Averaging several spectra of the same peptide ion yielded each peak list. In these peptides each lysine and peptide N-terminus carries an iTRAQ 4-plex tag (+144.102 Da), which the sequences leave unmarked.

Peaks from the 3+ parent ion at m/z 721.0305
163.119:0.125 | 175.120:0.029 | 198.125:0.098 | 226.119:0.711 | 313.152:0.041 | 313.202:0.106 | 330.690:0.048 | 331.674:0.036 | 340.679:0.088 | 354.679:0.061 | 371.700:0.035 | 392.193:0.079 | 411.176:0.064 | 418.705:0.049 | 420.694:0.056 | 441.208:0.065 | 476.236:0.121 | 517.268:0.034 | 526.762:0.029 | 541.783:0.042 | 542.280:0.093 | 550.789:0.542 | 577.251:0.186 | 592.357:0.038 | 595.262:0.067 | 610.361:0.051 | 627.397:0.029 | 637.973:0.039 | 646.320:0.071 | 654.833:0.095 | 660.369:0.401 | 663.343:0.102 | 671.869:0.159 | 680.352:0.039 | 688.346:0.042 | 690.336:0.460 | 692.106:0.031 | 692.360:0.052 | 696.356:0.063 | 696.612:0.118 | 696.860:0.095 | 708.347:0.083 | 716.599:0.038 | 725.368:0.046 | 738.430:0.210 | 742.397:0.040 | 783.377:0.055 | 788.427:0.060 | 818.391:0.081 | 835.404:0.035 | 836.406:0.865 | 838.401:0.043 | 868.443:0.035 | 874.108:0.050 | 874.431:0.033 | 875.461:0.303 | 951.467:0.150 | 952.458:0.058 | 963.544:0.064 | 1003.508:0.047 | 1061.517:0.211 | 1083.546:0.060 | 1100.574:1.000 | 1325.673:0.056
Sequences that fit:
- VS[Phospho]PSIQPQPQSQPTSLSR (prob. 99%)
Modified residues: phosphorylation on S2
Matched intensity: 74%
Bonds covered: 9 of 17
Organism: Mus musculus
Order taken from the database: V1-S2, P3-S4, P7-Q8, P9-Q10, P13-S17
Peaks accounted for:
* 175.120 = y1
* 198.125 = int QP-CO
* 226.119 = int QP
* 313.152 = int PQS
* 313.202 = b2-H3PO4
* 330.690 = y6++
* 411.176 = b2
* 441.208 = int QPQS
* 541.783 = y10-H2O++
* 542.280 = y10-NH3++
* 550.789 = y10++
* 577.251 = b4-H2O
* 595.262 = b4
* 654.833 = y12-NH3++
* 660.369 = y6
* 663.343 = y12++
* 680.352 = a5
* 690.336 = b5-H2O
* 708.347 = b5
* 738.430 = b6-H3PO4
* 788.427 = y7
* 818.391 = b6-H2O
* 836.406 = b6
* 875.461 = y8
* 963.544 = b8-H3PO4
* 1061.517 = b8
* 1083.546 = y10-NH3
* 1100.574 = y10
* 1325.673 = y12

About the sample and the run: The sample is from Mus musculus. Fragmentation mode: HCD.